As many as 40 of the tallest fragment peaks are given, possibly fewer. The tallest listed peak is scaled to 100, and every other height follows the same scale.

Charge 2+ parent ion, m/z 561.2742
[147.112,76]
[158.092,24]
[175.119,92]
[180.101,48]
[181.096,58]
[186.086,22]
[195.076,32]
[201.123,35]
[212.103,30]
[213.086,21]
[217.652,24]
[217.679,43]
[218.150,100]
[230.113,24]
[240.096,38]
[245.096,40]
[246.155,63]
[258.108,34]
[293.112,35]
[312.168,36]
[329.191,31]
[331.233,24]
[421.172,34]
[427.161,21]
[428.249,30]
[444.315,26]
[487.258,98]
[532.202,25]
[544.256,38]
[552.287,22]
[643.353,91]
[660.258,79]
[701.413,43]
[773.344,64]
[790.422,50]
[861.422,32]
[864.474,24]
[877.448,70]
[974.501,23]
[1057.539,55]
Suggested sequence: M(ox)PSFGVSAPGR
Confidence: confident, 99%
Modifications: oxidation on M1
Molecular formula: C48H76N14O15S
Calculated monoisotopic mass: 1120.5335 Da
Bonds covered: 7 of 10
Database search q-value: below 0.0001
Protein: Protein AHNAK2 (AHNAK2, Q8IVF2)
Order not fixed by the main ion series: G5-V6, S7-A8, P9-G10
Interpreted peaks: 158.092 y1-NH3, 175.119 y1, 181.096 b2-CH4SO, 245.096 b2, 312.168 y3-NH3, 329.191 y3, 487.258 y5, 643.353 y7, 790.422 y8, 877.448 y9, 974.501 y10

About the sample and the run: Biological source: Homo sapiens. Sample details: material: cells; extract: streptavidin pull-down of biotinylated proteins. Enzyme used for proteolysis: trypsin. The measurements were made on Q Exactive HF. Peaks come from MaxQuant's processed lists, in which most multiply charged fragments are given as 1+.